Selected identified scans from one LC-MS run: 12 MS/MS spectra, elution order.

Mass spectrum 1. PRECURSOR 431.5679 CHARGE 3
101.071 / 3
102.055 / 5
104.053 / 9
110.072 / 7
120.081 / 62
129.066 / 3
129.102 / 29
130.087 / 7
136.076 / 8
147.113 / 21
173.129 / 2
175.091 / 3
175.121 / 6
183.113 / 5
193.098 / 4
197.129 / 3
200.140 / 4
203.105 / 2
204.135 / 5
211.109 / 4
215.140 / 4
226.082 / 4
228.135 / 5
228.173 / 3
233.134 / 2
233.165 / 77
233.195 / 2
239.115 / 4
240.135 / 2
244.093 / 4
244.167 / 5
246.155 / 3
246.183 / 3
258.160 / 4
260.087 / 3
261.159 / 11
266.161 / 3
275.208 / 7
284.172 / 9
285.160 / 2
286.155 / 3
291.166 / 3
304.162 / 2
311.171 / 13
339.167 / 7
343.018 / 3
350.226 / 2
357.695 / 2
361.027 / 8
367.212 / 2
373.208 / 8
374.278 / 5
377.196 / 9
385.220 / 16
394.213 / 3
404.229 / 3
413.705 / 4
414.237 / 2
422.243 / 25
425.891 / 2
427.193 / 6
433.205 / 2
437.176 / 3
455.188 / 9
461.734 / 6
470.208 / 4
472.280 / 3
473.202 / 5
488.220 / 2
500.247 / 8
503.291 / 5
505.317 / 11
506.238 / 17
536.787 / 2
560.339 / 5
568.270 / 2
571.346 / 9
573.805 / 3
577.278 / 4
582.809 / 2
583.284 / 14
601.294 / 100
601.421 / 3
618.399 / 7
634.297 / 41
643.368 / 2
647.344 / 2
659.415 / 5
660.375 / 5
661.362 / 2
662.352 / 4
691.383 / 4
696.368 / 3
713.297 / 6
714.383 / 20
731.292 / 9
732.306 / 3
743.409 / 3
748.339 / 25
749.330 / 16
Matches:
1) KELPYTKEER | probable, 90%
Interpreted peaks: 102.055 imm. E | 136.076 imm. Y | 175.121 y1 | 240.135 b2-H2O | 286.155 y2-H2O | 304.162 y2 | 357.695 b6-H2O^2 | 422.243 b7-NH3^2 | 425.891 p-NH3^3 | 433.205 y3 | 461.734 y7^2 | 573.805 y9-H2O^2 | 582.809 y9^2 | 662.352 y5 | 714.383 b6-H2O
Probably mixed in: LNGAEMAR (2+, m/z 431.22): 228.135 b2 | 246.155 y2 | 285.160 b3 | 377.196 y3 | 506.238 y4 | 577.278 y5 | 634.297 y6 | 748.339 y7

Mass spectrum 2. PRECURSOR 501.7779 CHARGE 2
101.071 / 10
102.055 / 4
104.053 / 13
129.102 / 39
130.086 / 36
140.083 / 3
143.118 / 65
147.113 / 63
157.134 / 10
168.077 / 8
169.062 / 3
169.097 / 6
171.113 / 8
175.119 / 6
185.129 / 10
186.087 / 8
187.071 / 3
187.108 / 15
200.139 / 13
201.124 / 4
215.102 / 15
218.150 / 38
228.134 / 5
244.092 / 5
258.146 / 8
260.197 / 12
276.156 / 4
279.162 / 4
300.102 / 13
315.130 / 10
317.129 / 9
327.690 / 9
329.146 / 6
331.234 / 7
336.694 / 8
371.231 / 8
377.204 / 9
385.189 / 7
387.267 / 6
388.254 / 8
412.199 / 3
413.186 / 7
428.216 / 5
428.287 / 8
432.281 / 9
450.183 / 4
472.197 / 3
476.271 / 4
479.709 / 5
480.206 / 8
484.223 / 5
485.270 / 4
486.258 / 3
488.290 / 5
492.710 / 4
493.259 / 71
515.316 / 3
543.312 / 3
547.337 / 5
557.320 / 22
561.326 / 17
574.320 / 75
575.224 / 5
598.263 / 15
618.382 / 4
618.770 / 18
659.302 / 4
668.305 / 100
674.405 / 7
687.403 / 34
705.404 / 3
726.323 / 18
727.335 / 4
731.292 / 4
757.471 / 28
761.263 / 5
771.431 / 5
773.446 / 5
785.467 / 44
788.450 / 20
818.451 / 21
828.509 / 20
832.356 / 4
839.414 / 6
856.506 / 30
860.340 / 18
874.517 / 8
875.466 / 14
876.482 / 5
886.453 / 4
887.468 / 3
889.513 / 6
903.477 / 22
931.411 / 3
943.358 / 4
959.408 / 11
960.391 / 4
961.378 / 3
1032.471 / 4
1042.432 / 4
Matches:
1) VDNIETLAK | secure, 99%
Interpreted peaks: 102.055 imm. E | 129.102 y1-H2O | 130.086 y1-NH3 | 147.113 y1 | 187.108 a2 | 200.139 y2-H2O | 201.124 y2-NH3 | 215.102 b2 | 218.150 y2 | 329.146 b3 | 331.234 y3 | 432.281 y4 | 493.259 p-NH3^2 | 543.312 y5-H2O | 561.326 y5 | 674.405 y6 | 771.431 y7-NH3 | 788.450 y7 | 839.414 b8-NH3 | 886.453 y8-NH3 | 903.477 y8
Probably mixed in: QGMLADQIK (2+, m/z 502.27): 186.087 b2 | 260.197 y2 | 317.129 b3 | 388.254 y3 | 574.320 y5 | 687.403 y6 | 875.466 y8

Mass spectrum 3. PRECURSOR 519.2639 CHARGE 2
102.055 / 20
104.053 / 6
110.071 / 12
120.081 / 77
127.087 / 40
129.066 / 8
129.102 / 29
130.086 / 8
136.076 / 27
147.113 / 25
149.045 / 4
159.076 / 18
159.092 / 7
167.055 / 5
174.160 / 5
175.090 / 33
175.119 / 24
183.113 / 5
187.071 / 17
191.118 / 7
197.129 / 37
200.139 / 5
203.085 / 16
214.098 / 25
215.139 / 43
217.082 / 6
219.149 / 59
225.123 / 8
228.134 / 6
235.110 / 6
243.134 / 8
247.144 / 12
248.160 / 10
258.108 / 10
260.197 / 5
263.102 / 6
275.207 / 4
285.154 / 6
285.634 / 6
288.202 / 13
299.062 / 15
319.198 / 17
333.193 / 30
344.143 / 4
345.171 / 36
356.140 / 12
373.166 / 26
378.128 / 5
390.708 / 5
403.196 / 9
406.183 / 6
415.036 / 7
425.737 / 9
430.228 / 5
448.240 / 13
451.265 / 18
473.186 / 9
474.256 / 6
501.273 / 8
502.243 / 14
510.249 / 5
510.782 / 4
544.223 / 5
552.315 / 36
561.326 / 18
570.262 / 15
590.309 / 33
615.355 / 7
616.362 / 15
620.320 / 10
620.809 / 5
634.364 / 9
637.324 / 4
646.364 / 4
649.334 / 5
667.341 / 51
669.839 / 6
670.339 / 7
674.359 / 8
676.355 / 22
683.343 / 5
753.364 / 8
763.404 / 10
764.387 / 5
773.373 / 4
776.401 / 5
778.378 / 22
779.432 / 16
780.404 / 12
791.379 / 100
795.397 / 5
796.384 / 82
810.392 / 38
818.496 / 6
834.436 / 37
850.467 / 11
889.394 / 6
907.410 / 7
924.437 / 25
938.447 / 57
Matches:
1) VFDDIEATK | secure, 99%
Interpreted peaks: 102.055 imm. E | 120.081 imm. F | 129.102 y1-H2O | 130.086 y1-NH3 | 147.113 y1 | 219.149 a2 | 247.144 b2 | 248.160 y2 | 319.198 y3 | 344.143 internal DDI | 378.128 internal FDD | 430.228 y4-H2O | 448.240 y4 | 473.186 internal DDIE | 561.326 y5 | 676.355 y6 | 773.373 y7-H2O | 791.379 y7 | 938.447 y8

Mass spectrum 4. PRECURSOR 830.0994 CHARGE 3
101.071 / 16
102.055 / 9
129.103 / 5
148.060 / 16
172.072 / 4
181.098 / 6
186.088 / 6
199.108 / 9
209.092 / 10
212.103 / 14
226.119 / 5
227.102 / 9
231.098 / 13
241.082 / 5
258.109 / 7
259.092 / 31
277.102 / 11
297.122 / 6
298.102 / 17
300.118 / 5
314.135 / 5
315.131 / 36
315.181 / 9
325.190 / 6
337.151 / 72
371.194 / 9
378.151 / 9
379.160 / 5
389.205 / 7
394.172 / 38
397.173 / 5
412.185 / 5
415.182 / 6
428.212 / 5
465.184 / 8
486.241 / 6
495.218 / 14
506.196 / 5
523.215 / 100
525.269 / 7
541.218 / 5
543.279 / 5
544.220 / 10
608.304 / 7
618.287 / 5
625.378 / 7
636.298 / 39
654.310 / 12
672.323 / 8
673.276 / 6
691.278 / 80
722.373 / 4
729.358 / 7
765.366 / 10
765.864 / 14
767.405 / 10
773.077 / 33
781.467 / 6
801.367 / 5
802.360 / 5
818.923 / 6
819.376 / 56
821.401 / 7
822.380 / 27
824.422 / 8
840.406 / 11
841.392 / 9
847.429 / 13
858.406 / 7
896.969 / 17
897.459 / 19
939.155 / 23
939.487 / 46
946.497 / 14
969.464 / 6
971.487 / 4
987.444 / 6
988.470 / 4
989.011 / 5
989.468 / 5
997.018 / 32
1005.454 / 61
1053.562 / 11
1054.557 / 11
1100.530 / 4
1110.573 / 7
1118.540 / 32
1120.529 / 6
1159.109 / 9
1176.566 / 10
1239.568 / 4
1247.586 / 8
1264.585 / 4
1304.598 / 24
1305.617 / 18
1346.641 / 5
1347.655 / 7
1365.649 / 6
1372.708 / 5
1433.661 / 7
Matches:
1) GNPNLTVVGHMTDKNEGVHLISR | probable, 90%
Interpreted peaks: 102.055 imm. E | 172.072 b2 | 625.378 y5 | 773.077 y21^3 | 781.467 y7 | 818.923 y14^2 | 824.422 p-NH3^3 | 847.429 y15^2 | 896.969 y16^2 | 946.497 y17^2 | 997.018 y18^2 | 1053.562 y19^2 | 1110.573 y20^2 | 1159.109 y21^2
Probably mixed in: EPQGEIWKPESTEE (2+, m/z 829.88): 148.060 y1 | 227.102 b2 | 277.102 y2 | 378.151 y3 | 412.185 b4 | 465.184 y4 | 654.310 b6 | 691.278 y6 | 819.376 y7 | 1005.454 y8 | 1118.540 y9 | 1247.586 y10 | 1304.598 y11

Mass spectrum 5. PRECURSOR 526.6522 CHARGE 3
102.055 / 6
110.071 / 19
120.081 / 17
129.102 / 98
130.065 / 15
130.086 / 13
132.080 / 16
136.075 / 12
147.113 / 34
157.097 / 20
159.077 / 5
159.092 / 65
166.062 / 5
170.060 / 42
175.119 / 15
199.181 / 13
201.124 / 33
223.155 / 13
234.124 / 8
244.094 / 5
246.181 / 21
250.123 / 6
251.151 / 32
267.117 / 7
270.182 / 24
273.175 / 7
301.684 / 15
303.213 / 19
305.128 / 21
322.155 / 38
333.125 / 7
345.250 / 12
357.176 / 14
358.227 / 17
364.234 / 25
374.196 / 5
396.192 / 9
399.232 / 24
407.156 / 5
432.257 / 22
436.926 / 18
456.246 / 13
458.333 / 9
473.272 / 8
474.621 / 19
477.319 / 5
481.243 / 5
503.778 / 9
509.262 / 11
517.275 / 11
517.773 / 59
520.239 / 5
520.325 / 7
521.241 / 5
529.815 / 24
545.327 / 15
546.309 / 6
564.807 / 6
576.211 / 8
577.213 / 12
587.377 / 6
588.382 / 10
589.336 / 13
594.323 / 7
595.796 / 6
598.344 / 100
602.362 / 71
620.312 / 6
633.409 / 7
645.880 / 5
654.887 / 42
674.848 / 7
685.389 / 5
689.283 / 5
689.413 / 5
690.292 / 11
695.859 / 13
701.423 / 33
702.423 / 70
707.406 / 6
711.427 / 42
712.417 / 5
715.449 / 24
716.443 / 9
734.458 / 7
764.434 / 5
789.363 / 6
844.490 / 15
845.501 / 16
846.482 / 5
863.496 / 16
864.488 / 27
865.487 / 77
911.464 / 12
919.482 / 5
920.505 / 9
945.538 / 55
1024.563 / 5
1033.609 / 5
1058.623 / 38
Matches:
1) GVIIHLTELGLEKR | secure, 99%
Interpreted peaks: 102.055 imm. E | 110.071 imm. H | 129.102 a2 | 157.097 b2 | 175.119 y1 | 223.155 internal IH-CO | 251.151 internal IH | 270.182 b3 | 273.175 y4^2 | 301.684 y5^2 | 303.213 y2 | 358.227 y6^2 | 364.234 internal IIH | 432.257 y3 | 436.926 y11^3 | 473.272 y8^2 | 474.621 y12^3 | 477.319 internal IIHL | 481.243 internal HLTE | 520.325 b5 | 529.815 y9^2 | 589.336 y10-H2O^2 | 598.344 y10^2 | 602.362 y5 | 633.409 b6 | 645.880 y11-H2O^2 | 654.887 y11^2 | 702.423 b13^2 | 711.427 y12^2 | 715.449 y6 | 716.443 b7-H2O | 734.458 b7 | 844.490 y7 | 845.501 y7 isotope | 863.496 b8 | 945.538 y8 | 1033.609 b10 | 1058.623 y9
Probably mixed in: WYNELVVK (2+, m/z 525.79): 147.113 y1 | 246.181 y2 | 345.250 y3 | 458.333 y4 | 587.377 y5 | 701.423 y6 | 864.488 y7

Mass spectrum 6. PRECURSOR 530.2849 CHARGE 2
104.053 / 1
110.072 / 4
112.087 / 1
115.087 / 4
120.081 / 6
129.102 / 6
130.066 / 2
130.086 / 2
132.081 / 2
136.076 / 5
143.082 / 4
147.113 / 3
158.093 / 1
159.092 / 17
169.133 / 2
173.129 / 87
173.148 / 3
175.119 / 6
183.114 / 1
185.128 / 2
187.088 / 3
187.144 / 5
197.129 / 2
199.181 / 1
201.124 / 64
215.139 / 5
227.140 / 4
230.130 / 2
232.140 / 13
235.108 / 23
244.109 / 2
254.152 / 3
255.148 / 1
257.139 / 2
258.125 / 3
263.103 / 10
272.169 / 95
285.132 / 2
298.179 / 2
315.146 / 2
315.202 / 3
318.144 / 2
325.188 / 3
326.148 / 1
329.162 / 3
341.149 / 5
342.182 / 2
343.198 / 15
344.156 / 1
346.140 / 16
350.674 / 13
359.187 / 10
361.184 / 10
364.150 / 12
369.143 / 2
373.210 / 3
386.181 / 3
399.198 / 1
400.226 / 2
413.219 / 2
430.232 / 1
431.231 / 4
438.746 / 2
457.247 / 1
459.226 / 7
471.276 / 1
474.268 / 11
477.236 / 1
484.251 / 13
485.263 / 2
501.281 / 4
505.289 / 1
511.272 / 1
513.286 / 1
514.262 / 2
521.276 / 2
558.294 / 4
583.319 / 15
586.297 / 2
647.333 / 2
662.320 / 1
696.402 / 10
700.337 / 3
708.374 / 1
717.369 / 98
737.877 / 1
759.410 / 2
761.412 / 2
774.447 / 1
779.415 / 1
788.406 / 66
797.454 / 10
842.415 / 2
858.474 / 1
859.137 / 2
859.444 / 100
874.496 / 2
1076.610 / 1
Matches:
1) SLAAWGIEGR | secure, 99%
Interpreted peaks: 112.087 imm. R-NH3 | 115.087 internal AA-CO | 143.082 internal AA | 158.093 y1-NH3 | 159.092 imm. W | 173.129 a2 | 175.119 y1 | 183.114 b2-H2O | 185.128 internal LA | 201.124 b2 | 230.130 internal AW-CO | 232.140 y2 | 244.109 internal WG | 254.152 b3-H2O | 258.125 internal AW | 315.146 internal AWG | 315.202 a4 | 325.188 b4-H2O | 329.162 internal AAW | 343.198 b4 | 344.156 y3-NH3 | 350.674 y6-NH3^2 | 359.187 y6^2 | 361.184 y3 | 386.181 internal AAWG | 474.268 y4 | 511.272 b5-H2O | 514.262 y5-NH3 | 521.276 p-H2O^2 | 586.297 b6 | 700.337 y6-NH3 | 717.369 y6 | 788.406 y7 | 842.415 y8-NH3 | 859.444 y8

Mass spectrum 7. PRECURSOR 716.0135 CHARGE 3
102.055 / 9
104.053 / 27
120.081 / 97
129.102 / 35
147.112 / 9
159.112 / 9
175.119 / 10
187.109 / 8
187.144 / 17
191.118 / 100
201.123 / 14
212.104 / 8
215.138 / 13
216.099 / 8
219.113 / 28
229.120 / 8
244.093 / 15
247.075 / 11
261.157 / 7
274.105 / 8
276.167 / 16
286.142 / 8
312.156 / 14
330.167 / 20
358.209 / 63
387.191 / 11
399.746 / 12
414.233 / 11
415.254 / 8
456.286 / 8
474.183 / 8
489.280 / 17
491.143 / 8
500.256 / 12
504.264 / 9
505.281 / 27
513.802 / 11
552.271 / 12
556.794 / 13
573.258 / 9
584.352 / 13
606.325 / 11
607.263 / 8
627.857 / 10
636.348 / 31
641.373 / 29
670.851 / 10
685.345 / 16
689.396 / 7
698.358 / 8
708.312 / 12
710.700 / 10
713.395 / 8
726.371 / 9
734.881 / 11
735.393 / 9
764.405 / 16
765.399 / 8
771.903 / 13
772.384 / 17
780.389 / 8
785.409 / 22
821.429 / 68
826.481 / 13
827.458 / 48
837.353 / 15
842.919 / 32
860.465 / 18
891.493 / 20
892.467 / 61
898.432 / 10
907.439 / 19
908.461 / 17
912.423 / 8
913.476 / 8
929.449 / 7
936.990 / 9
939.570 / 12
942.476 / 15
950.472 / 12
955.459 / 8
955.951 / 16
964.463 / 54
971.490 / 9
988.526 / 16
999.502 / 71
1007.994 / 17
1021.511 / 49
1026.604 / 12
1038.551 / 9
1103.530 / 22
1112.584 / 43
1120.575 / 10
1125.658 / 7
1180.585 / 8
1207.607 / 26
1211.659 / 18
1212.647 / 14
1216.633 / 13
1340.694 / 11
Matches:
1) MDEDIFNDKFPNEIYKK | probable, 90%
Interpreted peaks: 102.055 imm. E | 104.053 imm. M | 120.081 imm. F | 129.102 y1-H2O | 147.112 y1 | 247.075 b2 | 491.143 b4 | 698.358 y11^2 | 771.903 y12^2 | 891.493 y7 | 950.472 y15^2 | 1007.994 y16^2 | 1038.551 y8
Probably mixed in: KKLDNNLLSVEAGQFNSLR (3+, m/z 716.06): 175.119 y1 | 489.280 y4 | 636.348 y5 | 713.395 b6 | 764.405 y6 | 821.429 y7 | 826.481 b7 | 892.467 y8 | 1021.511 y9 | 1120.575 y10 | 1125.658 b10 | 1207.607 y11

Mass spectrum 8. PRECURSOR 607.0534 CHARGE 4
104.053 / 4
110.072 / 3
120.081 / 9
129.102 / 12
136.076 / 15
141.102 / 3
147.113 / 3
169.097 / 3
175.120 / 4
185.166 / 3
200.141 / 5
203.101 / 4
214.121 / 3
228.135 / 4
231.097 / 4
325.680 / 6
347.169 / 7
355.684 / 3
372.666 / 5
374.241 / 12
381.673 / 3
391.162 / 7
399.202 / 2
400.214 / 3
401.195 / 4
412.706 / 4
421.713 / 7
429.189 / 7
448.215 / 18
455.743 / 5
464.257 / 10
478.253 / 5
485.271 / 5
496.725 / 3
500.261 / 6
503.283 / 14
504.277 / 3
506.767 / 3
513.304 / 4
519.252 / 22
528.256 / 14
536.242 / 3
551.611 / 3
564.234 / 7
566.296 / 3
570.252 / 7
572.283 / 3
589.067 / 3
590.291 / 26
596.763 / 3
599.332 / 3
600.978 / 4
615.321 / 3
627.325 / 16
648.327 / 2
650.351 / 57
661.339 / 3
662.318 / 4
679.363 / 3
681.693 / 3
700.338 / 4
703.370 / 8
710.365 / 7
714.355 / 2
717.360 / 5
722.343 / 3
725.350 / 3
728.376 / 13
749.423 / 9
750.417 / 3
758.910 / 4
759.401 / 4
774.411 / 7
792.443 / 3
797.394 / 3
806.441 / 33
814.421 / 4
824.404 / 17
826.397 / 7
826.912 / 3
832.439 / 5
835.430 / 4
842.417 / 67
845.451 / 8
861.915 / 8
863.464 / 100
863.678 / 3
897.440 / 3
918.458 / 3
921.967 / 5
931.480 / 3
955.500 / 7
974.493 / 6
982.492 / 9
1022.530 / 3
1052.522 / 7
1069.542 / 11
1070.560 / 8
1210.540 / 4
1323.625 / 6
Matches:
1) MSHAHPTFTEAIKEAALAATGDR | secure, 99%
Interpreted peaks: 104.053 imm. M | 110.072 imm. H | 120.081 imm. F | 175.120 y1 | 347.169 y3 | 372.666 b7-H2O^2 | 381.673 b7^2 | 448.215 y4 | 496.725 b9-H2O^2 | 519.252 y5 | 536.242 a5 | 564.234 b5 | 570.252 b10^2 | 572.283 y6-H2O | 590.291 y6 | 596.763 b11-H2O^2 | 599.332 y12-H2O^2 | 662.318 b12^2 | 703.370 y7 | 717.360 b13-H2O^2 | 758.910 y15^2 | 774.411 y8 | 826.397 b15^2 | 832.439 y16^2 | 845.451 y9 | 861.915 b16^2 | 918.458 b17^2 | 931.480 y18^2 | 974.493 y10 | 1210.540 b11 | 1323.625 b12
Probably mixed in: YAGHVVTNIGGVFENLK (3+, m/z 606.66): 147.113 y1 | 374.241 y3 | 429.189 b4 | 503.283 y4 | 528.256 b5 | 627.325 b6 | 650.351 y5 | 728.376 b7 | 749.423 y6 | 806.441 y7 | 842.417 b8 | 863.464 y8 | 955.500 b9 | 1069.542 b11

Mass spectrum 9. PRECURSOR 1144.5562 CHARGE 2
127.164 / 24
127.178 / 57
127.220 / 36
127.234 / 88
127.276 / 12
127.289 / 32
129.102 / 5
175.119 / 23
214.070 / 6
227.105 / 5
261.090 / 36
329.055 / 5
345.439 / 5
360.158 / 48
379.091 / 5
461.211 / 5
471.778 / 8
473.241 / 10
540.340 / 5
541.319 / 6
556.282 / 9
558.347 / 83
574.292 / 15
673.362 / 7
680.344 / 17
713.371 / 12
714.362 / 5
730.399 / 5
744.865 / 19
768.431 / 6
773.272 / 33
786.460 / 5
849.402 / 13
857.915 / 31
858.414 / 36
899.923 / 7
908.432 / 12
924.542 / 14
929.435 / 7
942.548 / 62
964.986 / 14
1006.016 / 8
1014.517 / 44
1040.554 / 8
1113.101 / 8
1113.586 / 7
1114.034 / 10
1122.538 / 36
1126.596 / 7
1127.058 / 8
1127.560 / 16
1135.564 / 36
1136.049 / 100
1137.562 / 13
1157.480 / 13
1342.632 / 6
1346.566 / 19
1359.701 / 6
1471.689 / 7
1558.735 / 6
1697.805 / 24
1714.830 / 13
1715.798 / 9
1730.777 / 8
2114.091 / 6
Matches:
1) MEVLTPEENMGDIVGDLNRR | secure, 99%
Interpreted peaks: 175.119 y1 | 227.105 internal PE | 261.090 b2 | 360.158 b3 | 473.241 b4 | 540.340 y4-H2O | 541.319 y4-NH3 | 556.282 b5-H2O | 558.347 y4 | 574.292 b5 | 673.362 y5 | 680.344 y12^2 | 713.371 y6-NH3 | 730.399 y6 | 744.865 y13^2 | 849.402 y15-NH3^2 | 857.915 y15^2 | 858.414 y15^2 isotope | 899.923 y16-NH3^2 | 908.432 y16^2 | 924.542 y8-H2O | 929.435 b8 | 942.548 y8 | 964.986 y17^2 | 1006.016 y18-NH3^2 | 1014.517 y18^2 | 1040.554 y9-NH3 | 1135.564 p-H2O^2 | 1136.049 p-NH3^2 | 1157.480 b10-NH3 | 1342.632 y12-NH3 | 1346.566 b12 | 1359.701 y12 | 1471.689 y13-NH3 | 1558.735 b14 | 1697.805 y15-NH3 | 1714.830 y15 | 1730.777 b16

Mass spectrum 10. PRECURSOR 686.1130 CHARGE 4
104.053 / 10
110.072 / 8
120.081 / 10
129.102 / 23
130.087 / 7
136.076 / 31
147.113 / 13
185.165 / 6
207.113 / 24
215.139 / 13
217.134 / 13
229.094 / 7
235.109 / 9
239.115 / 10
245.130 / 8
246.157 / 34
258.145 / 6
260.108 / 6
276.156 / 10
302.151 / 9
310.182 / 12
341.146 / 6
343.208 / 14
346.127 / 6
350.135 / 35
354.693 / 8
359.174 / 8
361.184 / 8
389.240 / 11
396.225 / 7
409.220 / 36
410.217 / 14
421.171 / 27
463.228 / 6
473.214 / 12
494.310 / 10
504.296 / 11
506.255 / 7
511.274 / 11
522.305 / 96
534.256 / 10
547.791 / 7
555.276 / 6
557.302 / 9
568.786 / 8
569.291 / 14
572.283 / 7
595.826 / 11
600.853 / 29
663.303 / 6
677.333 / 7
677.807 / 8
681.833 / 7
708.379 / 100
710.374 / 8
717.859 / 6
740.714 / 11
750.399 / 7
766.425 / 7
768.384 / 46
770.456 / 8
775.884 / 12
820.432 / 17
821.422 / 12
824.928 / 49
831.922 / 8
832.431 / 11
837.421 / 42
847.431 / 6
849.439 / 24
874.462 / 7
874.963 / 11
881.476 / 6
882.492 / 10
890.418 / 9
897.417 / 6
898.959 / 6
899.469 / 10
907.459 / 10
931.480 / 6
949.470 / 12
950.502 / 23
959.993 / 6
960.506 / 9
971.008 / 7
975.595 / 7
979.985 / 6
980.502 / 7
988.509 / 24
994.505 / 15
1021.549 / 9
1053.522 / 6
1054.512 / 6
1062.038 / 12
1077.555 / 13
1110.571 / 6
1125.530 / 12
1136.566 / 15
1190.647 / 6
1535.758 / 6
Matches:
1) HTAVIPFGGNVITEDIKEGC[+71.0371]SIIEK | probable, 90%
Interpreted peaks: 110.072 imm. H | 120.081 imm. F | 129.102 y1-H2O | 130.087 y1-NH3 | 147.113 y1 | 229.094 internal GGN | 239.115 b2 | 258.145 y2-H2O | 276.156 y2 | 302.151 internal PFG | 310.182 b6^2 | 346.127 internal TED | 359.174 internal PFGG | 389.240 y3 | 409.220 b4 | 473.214 internal PFGGN | 494.310 a5 | 504.296 b5-H2O | 522.305 b5 | 572.283 internal PFGGNV | 595.826 y10^2 | 710.374 b14-NH3^2 | 717.859 y12^2 | 740.714 y20^3 | 766.425 b7 | 768.384 y13^2 | 820.432 y7 | 824.928 y14^2 | 874.462 y15^2 | 874.963 y15^2 isotope | 931.480 y16^2 | 949.470 y8 | 959.993 y17^2 | 979.985 y18-NH3^2 | 988.509 y18^2 | 994.505 b10 | 1053.522 y19-NH3^2 | 1062.038 y19^2 | 1077.555 y9 | 1110.571 y20^2 | 1190.647 y10 | 1535.758 y13

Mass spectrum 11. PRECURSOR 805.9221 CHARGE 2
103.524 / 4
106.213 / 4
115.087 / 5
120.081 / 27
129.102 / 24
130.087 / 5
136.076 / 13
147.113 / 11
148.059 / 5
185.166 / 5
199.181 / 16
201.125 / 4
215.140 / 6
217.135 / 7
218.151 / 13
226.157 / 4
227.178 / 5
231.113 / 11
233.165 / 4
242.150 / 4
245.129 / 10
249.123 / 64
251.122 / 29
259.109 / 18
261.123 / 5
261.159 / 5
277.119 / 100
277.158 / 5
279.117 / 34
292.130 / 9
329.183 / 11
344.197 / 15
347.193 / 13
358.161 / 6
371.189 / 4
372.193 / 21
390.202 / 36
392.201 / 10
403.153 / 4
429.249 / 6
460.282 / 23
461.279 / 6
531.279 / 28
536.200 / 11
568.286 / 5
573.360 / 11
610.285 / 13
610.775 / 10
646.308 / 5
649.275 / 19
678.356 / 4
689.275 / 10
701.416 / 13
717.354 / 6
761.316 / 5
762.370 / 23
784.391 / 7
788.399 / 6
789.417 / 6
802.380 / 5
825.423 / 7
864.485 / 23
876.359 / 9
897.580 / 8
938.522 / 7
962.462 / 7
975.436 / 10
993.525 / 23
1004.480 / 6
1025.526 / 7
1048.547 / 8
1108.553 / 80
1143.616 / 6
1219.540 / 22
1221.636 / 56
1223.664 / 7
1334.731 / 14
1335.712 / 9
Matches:
1) EFIIDEYQILEAK | secure, 99%
Interpreted peaks: 120.081 imm. F | 129.102 y1-H2O | 130.087 y1-NH3 | 136.076 imm. Y | 147.113 y1 | 199.181 internal II-CO | 201.125 y2-NH3 | 218.151 y2 | 227.178 internal II | 233.165 internal FI-CO | 242.150 internal QI | 249.123 a2 | 259.109 b2-H2O | 261.159 internal FI | 277.119 b2 | 292.130 internal YQ | 329.183 y3-H2O | 347.193 y3 | 358.161 internal IDE | 372.193 b3-H2O | 390.202 b3 | 460.282 y4 | 536.200 internal DEYQ | 573.360 y5 | 701.416 y6 | 864.485 y7 | 993.525 y8 | 1108.553 y9 | 1221.636 y10 | 1334.731 y11

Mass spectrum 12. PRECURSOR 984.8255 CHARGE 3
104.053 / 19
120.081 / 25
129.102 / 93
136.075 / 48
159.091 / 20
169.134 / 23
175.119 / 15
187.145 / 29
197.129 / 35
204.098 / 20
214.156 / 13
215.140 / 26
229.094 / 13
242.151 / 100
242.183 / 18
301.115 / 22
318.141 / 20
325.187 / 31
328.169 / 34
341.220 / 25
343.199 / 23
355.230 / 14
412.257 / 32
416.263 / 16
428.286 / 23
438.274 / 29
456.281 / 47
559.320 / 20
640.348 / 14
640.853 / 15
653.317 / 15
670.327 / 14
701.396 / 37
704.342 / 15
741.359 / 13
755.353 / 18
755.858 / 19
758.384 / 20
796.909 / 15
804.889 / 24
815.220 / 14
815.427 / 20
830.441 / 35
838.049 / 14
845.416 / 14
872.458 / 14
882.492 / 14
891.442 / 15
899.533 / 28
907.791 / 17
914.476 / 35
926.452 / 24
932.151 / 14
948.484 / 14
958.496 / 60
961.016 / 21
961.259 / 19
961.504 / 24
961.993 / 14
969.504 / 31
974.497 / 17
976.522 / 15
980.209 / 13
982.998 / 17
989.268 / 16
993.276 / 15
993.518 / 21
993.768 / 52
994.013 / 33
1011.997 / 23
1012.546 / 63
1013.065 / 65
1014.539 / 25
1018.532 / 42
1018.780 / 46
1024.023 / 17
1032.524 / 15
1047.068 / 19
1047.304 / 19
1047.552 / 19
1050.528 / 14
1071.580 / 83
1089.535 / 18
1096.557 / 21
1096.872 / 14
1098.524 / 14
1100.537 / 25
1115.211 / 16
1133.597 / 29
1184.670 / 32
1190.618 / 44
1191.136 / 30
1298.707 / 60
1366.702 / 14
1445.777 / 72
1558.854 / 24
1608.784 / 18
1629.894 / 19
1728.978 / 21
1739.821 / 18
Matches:
1) AGILTPIDGVDEGEHVTM(ox)LVMPVMLNNA | probable, 90%
Interpreted peaks: 104.053 imm. M | 204.098 y2 | 214.156 a3 | 242.151 b3 | 301.115 y3-NH3 | 318.141 y3 | 355.230 b4 | 428.286 a5 | 438.274 b5-H2O | 456.281 b5 | 741.359 y7-NH3 | 758.384 y7 | 926.452 b18^2 | 982.998 b19^2 | 1032.524 b20^2
Probably mixed in: IQVALFNILQEGDIQIR (2+, m/z 985.56): 175.119 y1 | 341.220 b3 | 412.257 b4 | 416.263 y3 | 701.396 y6 | 830.441 y7 | 899.533 b8 | 958.496 y8 | 1071.580 y9 | 1184.670 y10 | 1298.707 y11 | 1445.777 y12 | 1558.854 y13 | 1629.894 y14

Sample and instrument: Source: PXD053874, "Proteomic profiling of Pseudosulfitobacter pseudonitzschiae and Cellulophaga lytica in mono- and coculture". Species listed for the study: Cellulophaga lytica and Pseudosulfitobacter pseudonitzschiae. The study examines how coculture on agar affects the proteomes of the marine bacteria Pseudosulfitobacter pseudonitzschiae SW and Cellulophaga lytica PlyA2, which interact through microbial hitchhiking. Monocultures of each strain and cocultures were grown on rich marine agar, with four biological replicate plates per condition, and analysed by label-free shotgun proteomics. The sample: material: cells from agar colonies; medium: RMAR agar (1.2% agar). The proteins underwent trypsin digestion. Instrument: Orbitrap Exploris 480, HCD.